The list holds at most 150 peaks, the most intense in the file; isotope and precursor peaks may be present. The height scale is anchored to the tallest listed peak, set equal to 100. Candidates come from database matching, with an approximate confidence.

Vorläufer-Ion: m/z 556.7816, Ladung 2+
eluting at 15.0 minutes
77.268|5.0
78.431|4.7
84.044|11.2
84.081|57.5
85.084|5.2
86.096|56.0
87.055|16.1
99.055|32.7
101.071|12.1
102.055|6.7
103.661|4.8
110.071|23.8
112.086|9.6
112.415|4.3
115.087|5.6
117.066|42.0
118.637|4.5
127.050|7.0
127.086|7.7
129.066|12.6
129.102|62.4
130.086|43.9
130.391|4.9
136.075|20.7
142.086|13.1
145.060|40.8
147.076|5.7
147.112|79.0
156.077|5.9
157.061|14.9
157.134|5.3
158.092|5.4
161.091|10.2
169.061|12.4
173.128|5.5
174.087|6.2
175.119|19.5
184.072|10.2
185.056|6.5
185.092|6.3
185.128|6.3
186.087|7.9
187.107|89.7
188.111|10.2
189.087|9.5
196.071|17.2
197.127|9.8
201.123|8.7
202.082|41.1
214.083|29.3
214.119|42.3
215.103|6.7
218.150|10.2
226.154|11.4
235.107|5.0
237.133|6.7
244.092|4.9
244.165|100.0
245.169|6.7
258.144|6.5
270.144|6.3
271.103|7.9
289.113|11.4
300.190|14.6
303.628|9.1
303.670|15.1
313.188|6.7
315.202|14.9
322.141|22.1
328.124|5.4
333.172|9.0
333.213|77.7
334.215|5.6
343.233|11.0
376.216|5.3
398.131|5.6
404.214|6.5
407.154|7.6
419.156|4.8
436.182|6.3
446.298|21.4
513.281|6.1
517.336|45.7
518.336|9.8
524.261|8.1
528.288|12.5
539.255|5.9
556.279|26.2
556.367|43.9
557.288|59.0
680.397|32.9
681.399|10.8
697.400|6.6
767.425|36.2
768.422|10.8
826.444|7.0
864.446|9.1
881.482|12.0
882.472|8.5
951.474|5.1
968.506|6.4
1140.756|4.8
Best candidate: GSSNSYAIK[+58.0055]K - 0.75
Neutral mass: 1111.549 Da
Explained peaks:
mz,ion
147.11,y1
333.21,y2
129.10,y1-H2O
84.08,imm. K-NH3
86.10,imm. L/I
517.34,y4
130.09,y1-NH3
117.07,a2
145.06,b2
767.43,y6
680.40,y5
214.08,b3-H2O
322.14,SYA internal
446.30,y3
136.08,imm. Y
87.06,imm. N
315.20,y2-H2O
881.48,y7
289.11,SSN internal
681.40,y5+i
768.42,y6+i
518.34,y4+i
864.45,y7-NH3
271.10,SSN-H2O internal
127.05,b2-H2O
968.51,y8
436.18,NSYA internal
334.22,y2+i
328.12,b4-H2O
85.08,imm. K-NH3+i
951.47,y8-NH3

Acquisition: Organisms in this study: Caenorhabditis elegans and Homo sapiens. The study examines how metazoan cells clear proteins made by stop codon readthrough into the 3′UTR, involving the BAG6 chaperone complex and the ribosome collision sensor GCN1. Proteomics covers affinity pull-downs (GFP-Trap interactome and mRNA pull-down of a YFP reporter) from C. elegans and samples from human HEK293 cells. Peptides were generated by digestion with trypsin. Instrument: Q Exactive HF, HCD.